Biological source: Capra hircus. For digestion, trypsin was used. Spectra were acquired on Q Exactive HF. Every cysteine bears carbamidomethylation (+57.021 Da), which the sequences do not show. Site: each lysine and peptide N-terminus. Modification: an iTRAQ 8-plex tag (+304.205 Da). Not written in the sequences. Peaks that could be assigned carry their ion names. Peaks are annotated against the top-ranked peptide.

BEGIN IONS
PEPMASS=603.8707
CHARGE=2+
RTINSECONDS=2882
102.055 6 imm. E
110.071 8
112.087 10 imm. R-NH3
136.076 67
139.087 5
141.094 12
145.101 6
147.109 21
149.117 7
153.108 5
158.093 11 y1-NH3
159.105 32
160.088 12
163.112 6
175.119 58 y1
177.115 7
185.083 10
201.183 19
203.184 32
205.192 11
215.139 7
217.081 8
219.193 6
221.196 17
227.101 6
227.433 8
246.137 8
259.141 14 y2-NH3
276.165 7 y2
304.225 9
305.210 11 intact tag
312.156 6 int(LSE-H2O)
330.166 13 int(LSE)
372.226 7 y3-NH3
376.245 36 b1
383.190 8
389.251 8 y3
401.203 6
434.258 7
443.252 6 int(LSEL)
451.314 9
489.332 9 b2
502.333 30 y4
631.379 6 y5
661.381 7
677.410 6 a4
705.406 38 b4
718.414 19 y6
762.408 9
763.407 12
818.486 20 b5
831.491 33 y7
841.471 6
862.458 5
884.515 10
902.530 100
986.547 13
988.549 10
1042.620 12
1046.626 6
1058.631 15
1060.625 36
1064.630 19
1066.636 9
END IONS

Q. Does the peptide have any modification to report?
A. Negative.

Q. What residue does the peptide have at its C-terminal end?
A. Arginine, i.e. R.

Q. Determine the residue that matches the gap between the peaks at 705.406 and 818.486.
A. The two peaks differ by 113.080; this matches leucine or isoleucine (L/I), residue mass 113.084.

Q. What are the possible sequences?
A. ALSELLTR
Match probability: 99%
Runners-up: nothing close

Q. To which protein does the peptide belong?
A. Laminin subunit gamma 3 (A0A8C2NKI7), residues 1486 to 1493; number of other genes with the same peptide: 1.

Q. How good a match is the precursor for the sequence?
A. Calculated m/z: 603.8716; error: -1.5 ppm.

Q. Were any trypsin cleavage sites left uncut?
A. None were missed.

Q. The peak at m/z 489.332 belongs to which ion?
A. Ion b2 is the peak at m/z 489.332: the first 2 residues (AL), charge 1+.